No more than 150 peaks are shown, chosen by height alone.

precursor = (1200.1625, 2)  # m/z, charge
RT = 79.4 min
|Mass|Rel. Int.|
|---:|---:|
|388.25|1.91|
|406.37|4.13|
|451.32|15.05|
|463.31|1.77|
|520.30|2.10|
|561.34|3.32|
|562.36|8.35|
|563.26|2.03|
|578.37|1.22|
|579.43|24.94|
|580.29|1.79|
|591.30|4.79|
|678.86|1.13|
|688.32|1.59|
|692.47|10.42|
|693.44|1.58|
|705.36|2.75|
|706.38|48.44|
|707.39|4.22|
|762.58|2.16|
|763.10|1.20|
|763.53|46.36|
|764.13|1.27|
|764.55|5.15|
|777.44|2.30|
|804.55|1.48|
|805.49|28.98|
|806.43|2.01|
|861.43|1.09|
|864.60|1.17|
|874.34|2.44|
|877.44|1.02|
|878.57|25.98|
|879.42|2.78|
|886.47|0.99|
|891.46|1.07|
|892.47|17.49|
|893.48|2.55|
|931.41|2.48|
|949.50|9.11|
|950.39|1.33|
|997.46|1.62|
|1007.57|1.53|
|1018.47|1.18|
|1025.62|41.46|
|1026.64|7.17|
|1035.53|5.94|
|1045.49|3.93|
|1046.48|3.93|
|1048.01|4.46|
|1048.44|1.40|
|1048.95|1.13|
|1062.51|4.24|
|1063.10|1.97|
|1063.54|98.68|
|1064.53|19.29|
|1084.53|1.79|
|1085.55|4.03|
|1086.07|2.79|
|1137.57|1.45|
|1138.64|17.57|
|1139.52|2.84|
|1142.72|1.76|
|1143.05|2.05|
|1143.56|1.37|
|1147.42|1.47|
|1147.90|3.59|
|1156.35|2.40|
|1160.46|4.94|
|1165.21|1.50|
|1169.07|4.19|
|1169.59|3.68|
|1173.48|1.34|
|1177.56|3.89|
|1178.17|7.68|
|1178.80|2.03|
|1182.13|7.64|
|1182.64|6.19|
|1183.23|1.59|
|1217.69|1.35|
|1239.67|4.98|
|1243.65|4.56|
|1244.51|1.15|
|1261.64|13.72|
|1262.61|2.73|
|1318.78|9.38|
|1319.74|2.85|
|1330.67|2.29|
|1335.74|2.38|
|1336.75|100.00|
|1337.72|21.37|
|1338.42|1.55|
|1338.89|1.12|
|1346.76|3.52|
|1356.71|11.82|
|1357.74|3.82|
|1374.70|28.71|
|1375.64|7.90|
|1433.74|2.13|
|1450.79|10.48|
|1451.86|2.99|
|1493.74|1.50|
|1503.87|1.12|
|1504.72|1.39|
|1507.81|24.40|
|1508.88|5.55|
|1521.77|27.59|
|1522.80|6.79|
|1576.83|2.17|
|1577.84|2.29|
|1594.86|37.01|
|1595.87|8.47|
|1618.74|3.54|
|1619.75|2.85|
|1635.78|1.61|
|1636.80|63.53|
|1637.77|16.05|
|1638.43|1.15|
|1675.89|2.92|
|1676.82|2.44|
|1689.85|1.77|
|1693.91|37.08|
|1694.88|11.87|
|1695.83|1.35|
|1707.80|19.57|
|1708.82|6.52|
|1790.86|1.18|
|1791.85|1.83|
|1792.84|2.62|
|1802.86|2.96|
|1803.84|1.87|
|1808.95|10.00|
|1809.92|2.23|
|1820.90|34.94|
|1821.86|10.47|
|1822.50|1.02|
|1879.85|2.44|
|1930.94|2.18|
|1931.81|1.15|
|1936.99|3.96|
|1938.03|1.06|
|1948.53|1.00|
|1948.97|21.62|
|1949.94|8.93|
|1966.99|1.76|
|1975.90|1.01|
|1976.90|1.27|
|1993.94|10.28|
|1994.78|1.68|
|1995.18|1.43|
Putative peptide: (tmtpro)-TGGADVSGNPTLFDAIQK(tmtpro)
Probability: 99%
Next best: -
PTMs: a TMTpro tag on the N-terminus and a TMTpro tag on K18
Chemical formula: C93[13C]14H173N23[15N]4O34
Calculated monoisotopic mass: 2398.2989 Da
Matched intensity: 87%
Cleavages seen: 17 of 17
Taxon: Streptomyces formicae
Measured neutral mass: 2398.310 Da
What each peak is:
b1: 406.37
y1: 451.32
b3: 520.30
y2-H2O: 561.34
y2-NH3: 562.36
y2: 579.43
y2 isotope: 580.29
b4: 591.30
y3: 692.47
y3 isotope: 693.44
b5: 706.38
b5 isotope: 707.39
y4: 763.53
a6: 777.44
b6: 805.49
b6 isotope: 806.43
y5: 878.57
y5 isotope: 879.42
b7: 892.47
b7 isotope: 893.48
b8: 949.50
b8 isotope: 950.39
y6: 1025.62
y6 isotope: 1026.64
a9: 1035.53
b9-H2O: 1045.49
b9: 1063.54
b9 isotope: 1064.53
y7: 1138.64
y7 isotope: 1139.52
b10: 1160.46
y8: 1239.67
b11-H2O: 1243.65
b11: 1261.64
b11 isotope: 1262.61
y9-H2O: 1318.78
y9: 1336.75
y9 isotope: 1337.72
a12: 1346.76
b12-H2O: 1356.71
b12: 1374.70
b12 isotope: 1375.64
y10-NH3: 1433.74
y10: 1450.79
y10 isotope: 1451.86
y11: 1507.81
y11 isotope: 1508.88
b13: 1521.77
b13 isotope: 1522.80
y12-H2O: 1576.83
y12-NH3: 1577.84
y12: 1594.86
y12 isotope: 1595.87
b14-H2O: 1618.74
b14: 1636.80
b14 isotope: 1637.77
y13-H2O: 1675.89
y13: 1693.91
y13 isotope: 1694.88
b15: 1707.80
b15 isotope: 1708.82
b16-H2O: 1802.86
y14: 1808.95
y14 isotope: 1809.92
b16: 1820.90
b16 isotope: 1821.86
b17-H2O: 1930.94
b17-H2O isotope: 1931.81
y16: 1936.99
y16 isotope: 1938.03
b17: 1948.97
b17 isotope: 1949.94
y17: 1993.94
y17 isotope: 1994.78

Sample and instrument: The sample was taken from Streptomyces formicae. Sample conditions: material: whole-cell biomass; medium: SFM agar; time: 5 days growth. Digestion: trypsin. Instrument and fragmentation method: Orbitrap Eclipse, CID. Fragment m/z values are accurate only to about 0.5.